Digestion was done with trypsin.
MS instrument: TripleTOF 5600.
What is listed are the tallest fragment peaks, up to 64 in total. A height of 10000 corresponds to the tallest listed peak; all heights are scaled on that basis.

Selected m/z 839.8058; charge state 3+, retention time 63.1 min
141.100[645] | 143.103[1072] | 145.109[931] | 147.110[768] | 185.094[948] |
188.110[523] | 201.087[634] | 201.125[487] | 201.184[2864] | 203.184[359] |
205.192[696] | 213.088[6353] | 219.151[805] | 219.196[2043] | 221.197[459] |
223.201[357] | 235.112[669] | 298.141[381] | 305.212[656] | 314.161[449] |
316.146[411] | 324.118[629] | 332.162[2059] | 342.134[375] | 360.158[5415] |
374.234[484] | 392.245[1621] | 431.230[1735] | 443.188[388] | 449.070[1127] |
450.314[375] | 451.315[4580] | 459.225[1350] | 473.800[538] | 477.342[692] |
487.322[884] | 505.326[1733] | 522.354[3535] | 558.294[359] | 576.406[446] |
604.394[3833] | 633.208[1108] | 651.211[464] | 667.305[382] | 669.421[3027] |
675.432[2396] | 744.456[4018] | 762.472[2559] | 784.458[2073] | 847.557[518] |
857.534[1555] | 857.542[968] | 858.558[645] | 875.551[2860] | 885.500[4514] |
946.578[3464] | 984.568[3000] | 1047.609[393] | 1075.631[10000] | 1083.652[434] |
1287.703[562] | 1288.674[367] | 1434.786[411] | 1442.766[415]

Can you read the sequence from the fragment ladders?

The precursor has m/z 839.8058 and charge 3+, which gives a neutral mass of 2516.396 Da.

y ions: C-terminus first, starting mass water plus a proton (19.018):
y1 451.315: +432.297 = K(+304.21)
y2 522.354: +71.039 = A
y3 669.421: +147.067 = F
y4 784.458: +115.037 = D
y5 885.500: +101.042 = T
y6 984.568: +99.068 = V
y7 1083.652: +99.084 = V
Between the last y ion and the whole peptide (MH+): 1433.75 = a stretch of undetermined residues

b ladder (N-terminus first), start = proton (1.007):
b1 392.245: +391.238 = S with the terminal +304.21
b2 505.326: +113.081 = L/I
b3 604.394: +99.068 = V
b4 675.432: +71.038 = A
b5 762.472: +87.040 = S
b6 875.551: +113.079 = L/I
b7 946.578: +71.027 = A
b8 1075.631: +129.053 = E
b10 1287.703: +212.072 = a gap, perhaps D + P
b11 1434.786: +147.083 = F

That gives [+304.2054]-SLVASLAE(212.072 Da)FVVTDFAK[+304.2054]; these steps do not settle the rest. L = Leu or Ile.

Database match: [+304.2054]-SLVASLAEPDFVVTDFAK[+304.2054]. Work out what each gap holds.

212.072: PD, 212.080 by calculation
Calculated mass 2516.399 Da; observed 2516.396 Da.

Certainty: confident
What each peak is: 451.315 -> y1 | 522.354 -> y2 | 669.421 -> y3 | 784.458 -> y4 | 885.500 -> y5 | 984.568 -> y6 | 1083.652 -> y7 | 1442.766 -> y10 | 392.245 -> b1 | 505.326 -> b2 | 604.394 -> b3 | 675.432 -> b4 | 762.472 -> b5 | 875.551 -> b6 | 946.578 -> b7 | 1075.631 -> b8 | 1287.703 -> b10 | 1434.786 -> b11 | 487.322 -> b2-H2O | 744.456 -> b5-H2O | 857.542 -> b6-H2O | 477.342 -> a2 | 576.406 -> a3 | 847.557 -> a6 | 201.087 -> int. AE | 213.088 -> int. PD | 298.141 -> int. AEP | 459.225 -> int. PDFV | 558.294 -> int. PDFVV | 305.212 -> tag ion